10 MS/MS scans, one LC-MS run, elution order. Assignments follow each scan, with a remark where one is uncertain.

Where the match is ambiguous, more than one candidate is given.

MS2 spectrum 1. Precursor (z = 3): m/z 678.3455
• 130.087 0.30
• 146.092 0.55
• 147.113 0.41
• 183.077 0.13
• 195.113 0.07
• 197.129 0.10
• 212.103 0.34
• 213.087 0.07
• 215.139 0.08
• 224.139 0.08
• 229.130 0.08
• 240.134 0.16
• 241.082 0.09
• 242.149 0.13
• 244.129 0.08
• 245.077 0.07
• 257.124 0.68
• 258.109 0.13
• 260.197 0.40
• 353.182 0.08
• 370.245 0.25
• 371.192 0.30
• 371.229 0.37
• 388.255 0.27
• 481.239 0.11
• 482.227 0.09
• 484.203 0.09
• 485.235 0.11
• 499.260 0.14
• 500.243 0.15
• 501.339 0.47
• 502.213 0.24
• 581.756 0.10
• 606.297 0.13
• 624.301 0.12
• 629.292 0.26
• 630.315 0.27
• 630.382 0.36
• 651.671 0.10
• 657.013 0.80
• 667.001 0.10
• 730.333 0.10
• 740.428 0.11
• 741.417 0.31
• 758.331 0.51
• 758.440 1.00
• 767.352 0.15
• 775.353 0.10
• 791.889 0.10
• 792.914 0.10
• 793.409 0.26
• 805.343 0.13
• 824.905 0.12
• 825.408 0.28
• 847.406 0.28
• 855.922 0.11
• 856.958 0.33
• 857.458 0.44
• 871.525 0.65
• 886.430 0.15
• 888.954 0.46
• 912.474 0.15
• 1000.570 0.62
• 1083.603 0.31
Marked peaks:
758.44 y(6)+
657.01 precursor-CH4SO+++
257.12 b(2)+
871.53 y(7)+
1000.57 y(8)+
758.33 b(6)+
501.34 y(4)+
888.95 y(14)++
857.46 y(14)-CH4SO++ iso1
147.11 y(1)+
260.20 y(2)+
371.23 y(3)-NH3+
630.38 y(5)+
856.96 y(14)-CH4SO++
1083.60 y(9)-CH4SO+
741.42 y(6)-NH3+
130.09 y(1)-NH3+
371.19 internal EIQ
388.26 y(3)+
629.29 b(5)+
370.25 y(3)-H2O+
502.21 internal KDEE
500.24 b(4)+
886.43 b(7)+
242.15 internal IQ
258.11 internal QE
824.91 y(13)++
740.43 y(6)-H2O+
730.33 a(6)+
792.91 y(13)-CH4SO++
581.76 b(9)++
229.13 a(2)+
353.18 internal EIQ-H2O
244.13 internal KD
245.08 internal DE
Interpretation: (cam)-AQKDEEKM(ox)EIQEIQLK
Confidence: moderate
Measured neutral mass: 2032.015 Da

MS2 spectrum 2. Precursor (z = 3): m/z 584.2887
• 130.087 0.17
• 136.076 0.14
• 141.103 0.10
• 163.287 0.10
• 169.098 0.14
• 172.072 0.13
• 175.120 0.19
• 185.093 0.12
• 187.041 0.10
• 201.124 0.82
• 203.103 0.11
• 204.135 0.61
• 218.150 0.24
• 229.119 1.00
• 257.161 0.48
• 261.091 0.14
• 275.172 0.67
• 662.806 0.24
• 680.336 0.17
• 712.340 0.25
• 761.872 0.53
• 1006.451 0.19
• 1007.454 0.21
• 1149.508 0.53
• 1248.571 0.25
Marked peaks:
229.12 b(2)+
201.12 a(2)+
761.87 y(12)++
712.34 y(11)++
662.81 y(10)++
218.15 y(2)+
130.09 y(1)-NH3+
136.08 Imm-Y
Interpretation: VEVVDEERYDIE(cam)AK
Confidence: very weak
Runners-up: VEVVDEE(cam)RYDIEAK - very weak; VEVVDE(cam)ERYDIEAK - very weak; VEVVDEERYDIEAK(cam) - very weak
Positional isomers that this scan does not fully resolve.
Measured neutral mass: 1749.844 Da

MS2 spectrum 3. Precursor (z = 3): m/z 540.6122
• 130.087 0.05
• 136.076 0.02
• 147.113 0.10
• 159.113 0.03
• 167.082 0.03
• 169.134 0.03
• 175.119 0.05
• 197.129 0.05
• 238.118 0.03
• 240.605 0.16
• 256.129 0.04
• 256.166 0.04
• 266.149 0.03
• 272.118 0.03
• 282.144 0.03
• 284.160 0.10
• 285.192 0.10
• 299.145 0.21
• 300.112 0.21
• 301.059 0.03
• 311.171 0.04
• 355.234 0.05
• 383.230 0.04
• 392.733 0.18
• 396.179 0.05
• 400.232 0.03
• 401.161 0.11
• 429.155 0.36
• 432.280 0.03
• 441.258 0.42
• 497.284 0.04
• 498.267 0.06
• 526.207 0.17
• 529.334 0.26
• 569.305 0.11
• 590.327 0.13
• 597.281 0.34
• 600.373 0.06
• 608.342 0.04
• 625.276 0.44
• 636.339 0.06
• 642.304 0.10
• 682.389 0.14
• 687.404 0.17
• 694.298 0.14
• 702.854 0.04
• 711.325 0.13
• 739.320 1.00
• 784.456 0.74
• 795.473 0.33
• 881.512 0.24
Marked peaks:
739.32 b(6)+
784.46 y(8)+
625.28 b(5)+
441.26 y(9)++
429.16 b(3)+
597.28 a(5)+
529.33 y(5)+
881.51 y(9)+
300.11 b(2)+
392.73 y(8)++
526.21 b(4)+
687.40 y(7)+
711.33 a(6)+
401.16 a(3)+
147.11 y(1)+
284.16 internal PSV
600.37 y(6)+
130.09 y(1)-NH3+
197.13 internal PV
311.17 internal PVN
383.23 internal PSVV
256.13 internal PSA
256.17 y(5)-H2O++
266.15 internal PSV-H2O
432.28 y(4)+
272.12 a(2)+
282.14 internal PPS
238.12 internal PSA-H2O
169.13 internal PV-CO
Interpretation: C(pyrocam)REPVNPPSAPSVVK
Confidence: moderate
Measured neutral mass: 1618.815 Da

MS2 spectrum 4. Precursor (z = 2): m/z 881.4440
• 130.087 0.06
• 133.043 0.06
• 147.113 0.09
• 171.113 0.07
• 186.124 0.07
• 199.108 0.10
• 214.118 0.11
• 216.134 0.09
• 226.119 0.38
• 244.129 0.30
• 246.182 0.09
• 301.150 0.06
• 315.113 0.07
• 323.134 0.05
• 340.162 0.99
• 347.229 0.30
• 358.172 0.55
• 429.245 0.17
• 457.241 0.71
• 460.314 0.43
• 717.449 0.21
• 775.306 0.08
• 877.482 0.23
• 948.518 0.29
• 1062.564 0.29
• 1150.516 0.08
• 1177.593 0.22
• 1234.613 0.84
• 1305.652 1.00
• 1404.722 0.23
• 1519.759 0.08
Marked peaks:
1305.65 y(13)+
340.16 b(3)-H2O+
1234.61 y(12)+
457.24 b(4)+
358.17 b(3)+
460.31 y(4)+
226.12 b(2)-H2O+
244.13 b(2)+
347.23 y(3)+
948.52 y(9)+
1062.56 y(10)+
877.48 y(8)+
1404.72 y(14)+
1177.59 y(11)+
717.45 y(7)+
429.25 a(4)+
214.12 internal NV
216.13 a(2)+
147.11 y(1)+
246.18 y(2)+
186.12 internal NV-CO
171.11 internal VA
301.15 internal SNV
133.04 Imm-C(cam)
130.09 y(1)-NH3+
Interpretation: (cam)-VSNVAGDNAC(cam)SGILTVK
Confidence: moderate
Measured neutral mass: 1760.873 Da

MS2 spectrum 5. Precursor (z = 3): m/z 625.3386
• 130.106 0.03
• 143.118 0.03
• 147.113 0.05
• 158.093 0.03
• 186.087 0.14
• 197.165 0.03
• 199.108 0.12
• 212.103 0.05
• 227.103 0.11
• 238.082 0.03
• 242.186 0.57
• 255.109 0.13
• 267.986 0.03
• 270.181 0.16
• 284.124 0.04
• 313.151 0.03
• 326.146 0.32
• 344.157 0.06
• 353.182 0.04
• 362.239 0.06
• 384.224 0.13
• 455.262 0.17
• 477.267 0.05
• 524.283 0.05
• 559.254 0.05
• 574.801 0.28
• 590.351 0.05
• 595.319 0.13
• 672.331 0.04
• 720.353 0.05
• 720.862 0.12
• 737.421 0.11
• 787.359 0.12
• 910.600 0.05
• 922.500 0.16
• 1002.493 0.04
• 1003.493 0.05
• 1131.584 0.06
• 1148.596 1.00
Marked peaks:
1148.60 y(10)+
242.19 a(2)+
574.80 y(10)++
455.26 b(4)+
922.50 y(8)+
270.18 b(2)+
186.09 internal NA
595.32 b(6)-H2O+
384.22 b(3)+
199.11 internal PE-CO
737.42 y(6)+
227.10 internal PE
362.24 y(3)+
344.16 internal NASA
477.27 y(4)+
147.11 y(1)+
524.28 b(5)-H2O+
559.25 internal PEGQF
590.35 y(5)+
672.33 internal PEGQFI
284.12 internal PEG
158.09 internal NA-CO
Interpretation: (cam)-VLNASAIPEGQFIDSKK
Confidence: moderate
Measured neutral mass: 1872.994 Da

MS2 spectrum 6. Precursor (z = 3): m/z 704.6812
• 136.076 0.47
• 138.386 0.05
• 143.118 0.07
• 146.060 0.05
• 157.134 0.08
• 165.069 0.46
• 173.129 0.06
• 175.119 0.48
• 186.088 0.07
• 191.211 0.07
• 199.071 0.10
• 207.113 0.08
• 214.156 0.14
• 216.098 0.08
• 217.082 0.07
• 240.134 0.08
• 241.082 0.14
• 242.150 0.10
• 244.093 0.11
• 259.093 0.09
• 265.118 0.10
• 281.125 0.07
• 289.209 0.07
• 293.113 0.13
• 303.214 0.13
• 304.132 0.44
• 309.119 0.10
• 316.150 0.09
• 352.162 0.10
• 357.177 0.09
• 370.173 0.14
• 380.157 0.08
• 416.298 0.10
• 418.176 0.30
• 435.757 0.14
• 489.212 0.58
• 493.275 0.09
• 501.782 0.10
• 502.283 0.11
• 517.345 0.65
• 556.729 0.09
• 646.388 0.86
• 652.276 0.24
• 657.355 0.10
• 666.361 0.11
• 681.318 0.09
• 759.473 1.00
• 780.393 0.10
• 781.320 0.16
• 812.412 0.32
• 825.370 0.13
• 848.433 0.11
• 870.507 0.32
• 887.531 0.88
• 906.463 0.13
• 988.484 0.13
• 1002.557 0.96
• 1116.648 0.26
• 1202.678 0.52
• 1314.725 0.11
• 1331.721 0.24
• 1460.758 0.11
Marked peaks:
759.47 y(6)+
1002.56 y(8)+
887.53 y(7)+
646.39 y(5)+
517.35 y(4)+
489.21 b(4)+
1202.68 y(10)+
175.12 y(1)+
136.08 Imm-Y
304.13 b(2)+
812.41 y(13)++
870.51 y(7)-NH3+
418.18 b(3)+
652.28 b(5)+
1331.72 y(11)+
781.32 b(6)+
241.08 internal EE-H2O
435.76 y(7)-NH3++
214.16 internal QL-CO
293.11 internal YE
303.21 y(2)+
502.28 y(8)++ iso1
666.36 y(11)++
1460.76 y(12)+
244.09 internal DQ
416.30 y(3)+
265.12 internal YE-CO
242.15 internal QL
657.36 y(11)-H2O++
501.78 y(8)++
199.07 internal ES-H2O
316.15 internal SLD
259.09 internal EE
357.18 internal LDQ
216.10 internal DQ-CO
240.13 b(2)-CH4SO+
186.09 internal NA
217.08 internal ES
Interpretation: (fo)-M(ox)KNAYEESLDQLETLKR
Confidence: weak
Runners-up: M(ox)K(fo)NAYEESLDQLETLKR - very weak
Positional isomers that this scan does not fully resolve.
Species: Mus musculus
Measured neutral mass: 2111.022 Da

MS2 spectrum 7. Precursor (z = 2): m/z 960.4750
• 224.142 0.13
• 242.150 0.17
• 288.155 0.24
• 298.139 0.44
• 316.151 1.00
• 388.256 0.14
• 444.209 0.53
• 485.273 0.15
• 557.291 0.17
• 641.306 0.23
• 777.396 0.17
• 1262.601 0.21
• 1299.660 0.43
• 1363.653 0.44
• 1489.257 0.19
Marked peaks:
316.15 b(3)+
444.21 b(4)+
1363.65 y(12)+
298.14 b(3)-H2O+
1299.66 y(12)-CH4SO+
288.16 a(3)+
641.31 b(6)-NH3+
1262.60 y(11)+
242.15 internal IQ
777.40 y(6)+
557.29 b(5)+
485.27 y(4)-NH3+
388.26 y(3)+
Interpretation: (fo)-SSIQITGALEDQM(ox)NQLK
Confidence: weak
Measured neutral mass: 1918.935 Da

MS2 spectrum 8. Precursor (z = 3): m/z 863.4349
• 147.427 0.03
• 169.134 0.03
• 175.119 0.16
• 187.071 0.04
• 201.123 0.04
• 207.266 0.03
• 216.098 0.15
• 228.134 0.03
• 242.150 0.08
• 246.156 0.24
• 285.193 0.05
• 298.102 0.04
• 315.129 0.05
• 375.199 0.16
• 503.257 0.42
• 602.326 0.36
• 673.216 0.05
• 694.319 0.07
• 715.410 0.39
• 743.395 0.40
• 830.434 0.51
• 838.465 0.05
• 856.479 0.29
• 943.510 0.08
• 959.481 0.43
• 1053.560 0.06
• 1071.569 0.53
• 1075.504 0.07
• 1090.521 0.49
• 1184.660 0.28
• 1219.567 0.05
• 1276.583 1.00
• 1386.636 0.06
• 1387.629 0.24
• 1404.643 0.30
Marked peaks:
1276.58 y(11)+
1071.57 b(9)+
830.43 y(7)+
1090.52 y(9)+
959.48 y(8)+
503.26 y(4)+
743.40 b(6)+
715.41 y(6)+
602.33 y(5)+
1404.64 y(12)+
856.48 b(7)+
1184.66 b(10)+
1387.63 y(12)-NH3+
246.16 y(2)+
375.20 y(3)+
175.12 y(1)+
216.10 internal SQ
943.51 b(8)+
242.15 internal QI
694.32 y(12)-NH3++
1053.56 b(9)-H2O+
1386.64 y(12)-H2O+
285.19 b(2)+
838.47 b(7)-H2O+
1219.57 y(10)+
315.13 internal QGE
201.12 internal IS
187.07 internal GE
228.13 internal VQ
Interpretation: KK(fo)LETDISQIQGEMEDIVQEAR
Confidence: strong
Calculated monoisotopic mass: 2587.2799 Da
Mass error: +1.1 ppm
Measured neutral mass: 2587.283 Da

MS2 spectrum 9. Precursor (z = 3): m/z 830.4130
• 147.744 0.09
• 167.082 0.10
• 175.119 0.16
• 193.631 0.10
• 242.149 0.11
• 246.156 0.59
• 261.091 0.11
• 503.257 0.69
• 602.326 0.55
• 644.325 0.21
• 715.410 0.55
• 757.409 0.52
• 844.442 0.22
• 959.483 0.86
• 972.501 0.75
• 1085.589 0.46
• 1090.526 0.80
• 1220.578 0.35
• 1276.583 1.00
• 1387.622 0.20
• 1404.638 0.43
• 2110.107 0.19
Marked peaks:
1276.58 y(11)+
959.48 y(8)+
1090.53 y(9)+
972.50 b(8)+
503.26 y(4)+
246.16 y(2)+
602.33 y(5)+
715.41 y(6)+
757.41 b(6)+
1085.59 b(9)+
1404.64 y(12)+
844.44 b(7)+
644.33 b(5)+
1387.62 y(12)-NH3+
175.12 y(1)+
242.15 internal QI
261.09 internal EM
Interpretation: (cam)-KLETDISQIQGEMEDIVQEAR
Confidence: moderate
Measured neutral mass: 2488.217 Da

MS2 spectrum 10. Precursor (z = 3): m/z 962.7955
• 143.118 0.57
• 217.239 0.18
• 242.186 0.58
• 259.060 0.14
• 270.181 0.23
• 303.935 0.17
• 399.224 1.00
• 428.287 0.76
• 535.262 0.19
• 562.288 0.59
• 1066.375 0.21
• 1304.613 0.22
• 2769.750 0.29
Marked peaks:
399.22 b(3)+
428.29 y(4)+
562.29 b(4)+
242.19 a(2)+
143.12 a(1)+
270.18 b(2)+
1304.61 y(13)+
Interpretation: (cam)-IVEYLQSYDEITAM(ox)TGDGVNDAPALK
Confidence: weak
Measured neutral mass: 2885.365 Da

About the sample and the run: The sample was obtained from Mus musculus. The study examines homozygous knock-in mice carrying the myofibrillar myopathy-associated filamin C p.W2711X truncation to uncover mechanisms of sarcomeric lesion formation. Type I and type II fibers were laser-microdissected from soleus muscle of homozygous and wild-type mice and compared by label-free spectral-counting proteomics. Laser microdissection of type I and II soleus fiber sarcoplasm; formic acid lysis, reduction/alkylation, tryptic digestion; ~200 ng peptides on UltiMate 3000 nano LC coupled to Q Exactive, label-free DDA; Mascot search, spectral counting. The sample: material: soleus muscle fiber sarcoplasm, laser-microdissected; extract: tryptic digest. The digest was prepared with trypsin. Recorded on Q Exactive.